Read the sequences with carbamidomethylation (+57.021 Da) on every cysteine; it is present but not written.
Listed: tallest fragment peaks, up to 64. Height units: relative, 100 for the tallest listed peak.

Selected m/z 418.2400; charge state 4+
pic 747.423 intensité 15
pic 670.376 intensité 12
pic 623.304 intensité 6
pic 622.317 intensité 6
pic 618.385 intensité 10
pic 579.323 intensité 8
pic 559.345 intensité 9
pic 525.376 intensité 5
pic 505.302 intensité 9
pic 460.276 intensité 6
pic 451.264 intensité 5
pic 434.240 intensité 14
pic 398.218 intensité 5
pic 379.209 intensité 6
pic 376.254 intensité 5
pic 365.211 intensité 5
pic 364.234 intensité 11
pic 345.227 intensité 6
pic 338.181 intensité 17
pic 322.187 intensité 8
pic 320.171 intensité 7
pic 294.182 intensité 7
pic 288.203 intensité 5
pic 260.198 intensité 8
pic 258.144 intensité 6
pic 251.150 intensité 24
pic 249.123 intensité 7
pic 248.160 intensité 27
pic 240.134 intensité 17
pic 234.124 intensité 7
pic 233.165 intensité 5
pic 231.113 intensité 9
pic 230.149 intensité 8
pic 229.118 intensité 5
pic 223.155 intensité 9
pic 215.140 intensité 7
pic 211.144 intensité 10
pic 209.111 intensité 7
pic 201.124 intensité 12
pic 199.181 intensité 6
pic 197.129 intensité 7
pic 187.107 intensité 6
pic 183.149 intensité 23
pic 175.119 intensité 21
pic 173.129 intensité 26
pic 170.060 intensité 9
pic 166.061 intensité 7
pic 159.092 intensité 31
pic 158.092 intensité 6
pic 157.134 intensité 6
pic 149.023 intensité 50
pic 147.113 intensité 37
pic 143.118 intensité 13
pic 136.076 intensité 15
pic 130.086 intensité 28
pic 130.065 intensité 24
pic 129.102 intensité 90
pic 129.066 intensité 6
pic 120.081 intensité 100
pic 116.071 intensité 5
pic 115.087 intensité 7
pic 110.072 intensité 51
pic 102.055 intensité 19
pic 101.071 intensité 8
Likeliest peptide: LLHFQNAVEIEKTK
Confidence in the match: 0.90
Modifications: none; Intensity explained: 46%; Cleavages seen: 7 of 13; Species: Homo sapiens; Stretches of unproven order: L1-H3, F4-V8
Peak identities:
  147.113 y1
  248.160 y2
  376.254 y3
  505.302 y4
  618.385 y5
  747.423 y6
  364.234 b3
  129.102 y1-H2O
  130.086 y1-NH3
  230.149 y2-H2O
  116.071 y2-NH3^2
  365.211 y6-H2O^2
  199.181 a2
  398.218 int LHF
  101.071 immonium Q
  102.055 immonium E
  110.072 immonium H
  120.081 immonium F

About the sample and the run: organism=Homo sapiens. Digested with trypsin. Acquired with HCD fragmentation.